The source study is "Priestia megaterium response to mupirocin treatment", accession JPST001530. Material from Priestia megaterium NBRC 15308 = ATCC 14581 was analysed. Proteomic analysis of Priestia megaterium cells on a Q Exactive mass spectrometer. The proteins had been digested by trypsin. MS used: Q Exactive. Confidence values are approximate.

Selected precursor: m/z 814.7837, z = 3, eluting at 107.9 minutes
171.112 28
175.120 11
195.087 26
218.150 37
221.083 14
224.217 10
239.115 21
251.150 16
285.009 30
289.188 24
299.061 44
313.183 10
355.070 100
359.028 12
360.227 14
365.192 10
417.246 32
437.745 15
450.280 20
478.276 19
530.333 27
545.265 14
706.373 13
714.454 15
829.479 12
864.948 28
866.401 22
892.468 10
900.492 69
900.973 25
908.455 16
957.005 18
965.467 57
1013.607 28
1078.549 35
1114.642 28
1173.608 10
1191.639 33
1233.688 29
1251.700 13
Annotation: 218.150 y2, 289.188 y3, 360.227 y4, 417.246 y5, 530.333 y6, 714.454 y8, 829.479 y9, 1013.607 y11, 1114.642 y12, 1251.700 y13, 171.112 b2, 478.276 b5, 866.401 b9, 965.467 b10, 1078.549 b11, 1191.639 b12, 864.948 b17²⁺, 957.005 b19²⁺, 1233.688 y13-H2O, 1173.608 b12-H2O, 706.373 b14-H2O²⁺, 450.280 a5, 195.087 internal GH, 239.115 internal HT, 251.150 internal LH
Sequence: GLLGHSDADVLLHTIADALLGAAAK 99%
Formula: C108H180N30O34
Error: +0.6 ppm
Bonds covered: 15 of 24
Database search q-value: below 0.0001
Protein: 2-C-methyl-D-erythritol 2,4-cyclodiphosphate synthase (ispF, A0A0B6AHS0)
Species: Priestia megaterium
Neutral mass: 2441.329 Da